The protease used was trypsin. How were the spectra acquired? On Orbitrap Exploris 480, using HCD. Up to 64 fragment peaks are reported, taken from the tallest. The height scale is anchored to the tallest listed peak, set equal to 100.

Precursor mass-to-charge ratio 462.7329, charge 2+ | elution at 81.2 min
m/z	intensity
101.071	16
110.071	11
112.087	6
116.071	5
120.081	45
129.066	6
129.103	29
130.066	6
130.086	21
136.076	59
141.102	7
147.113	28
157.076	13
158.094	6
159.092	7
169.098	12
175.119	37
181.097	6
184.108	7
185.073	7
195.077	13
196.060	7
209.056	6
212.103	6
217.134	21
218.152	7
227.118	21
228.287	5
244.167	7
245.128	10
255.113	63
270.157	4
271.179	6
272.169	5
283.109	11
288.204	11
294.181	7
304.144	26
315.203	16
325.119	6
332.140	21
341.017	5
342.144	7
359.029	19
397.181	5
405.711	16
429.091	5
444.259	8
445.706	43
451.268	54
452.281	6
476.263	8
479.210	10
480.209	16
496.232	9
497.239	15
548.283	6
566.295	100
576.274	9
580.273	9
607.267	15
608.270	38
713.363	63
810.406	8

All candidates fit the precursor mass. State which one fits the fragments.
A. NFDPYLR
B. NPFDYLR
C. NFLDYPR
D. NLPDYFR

The answer is B, NPFDYLR. Totals of matched b and y ions: 5 for A, 7 for B, 4 for C and 3 for D.

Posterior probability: 0.99
Peak assignments: 112.09 (immonium R-NH3) | 120.08 (immonium F) | 136.08 (immonium Y) | 158.09 (y1-NH3+) | 175.12 (y1+) | 184.11 (a2+) | 195.08 (b2-NH3+) | 212.10 (b2+) | 217.13 (int(PF-CO)) | 245.13 (int(PF)) | 271.18 (y2-NH3+) | 288.20 (y2+) | 342.14 (b3-NH3+) | 405.71 (y6++) | 451.27 (y3+) | 548.28 (y4-H2O+) | 566.30 (y4+) | 713.36 (y5+)